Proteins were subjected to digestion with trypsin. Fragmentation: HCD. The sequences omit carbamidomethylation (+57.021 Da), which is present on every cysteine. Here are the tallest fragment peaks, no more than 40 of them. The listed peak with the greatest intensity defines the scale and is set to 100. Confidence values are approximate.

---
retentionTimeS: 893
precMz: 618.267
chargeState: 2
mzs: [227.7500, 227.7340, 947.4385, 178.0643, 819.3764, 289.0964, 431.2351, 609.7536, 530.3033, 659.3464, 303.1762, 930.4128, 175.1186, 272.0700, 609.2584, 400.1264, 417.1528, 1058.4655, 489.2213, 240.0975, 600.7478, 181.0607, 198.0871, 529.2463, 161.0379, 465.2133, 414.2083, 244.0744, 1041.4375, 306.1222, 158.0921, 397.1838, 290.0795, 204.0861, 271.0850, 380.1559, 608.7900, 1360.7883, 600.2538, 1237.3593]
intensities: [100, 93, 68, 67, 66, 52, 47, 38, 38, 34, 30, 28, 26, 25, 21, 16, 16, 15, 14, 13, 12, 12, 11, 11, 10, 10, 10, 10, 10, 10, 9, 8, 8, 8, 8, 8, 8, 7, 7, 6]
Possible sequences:
- CQQCEVQQR | 99%
Modifications: only the fixed ones
Formula: C46H78N18O18S2
Calculated monoisotopic mass: 1234.5183 Da
Matched intensity: 58%
Precursor neutral mass: 1234.519 Da
Annotation:
- y1, 175.1186
- y2, 303.1762
- y3, 431.2351
- y4, 530.3033
- y5, 659.3464
- y6, 819.3764
- y7, 947.4385
- b2, 289.0964
- b3, 417.1528
- y1-17, 158.0921
- y3-17, 414.2083
- y7-17, 930.4128
- y7-18^2, 465.2133
- y8-17, 1058.4655
- y8-18^2, 529.2463
- b2-18, 271.0850
- b2-17, 272.0700
- b3-17, 400.1264
- parent-18^2, 609.2584
- parent-17^2, 609.7536
- int. CE, 290.0795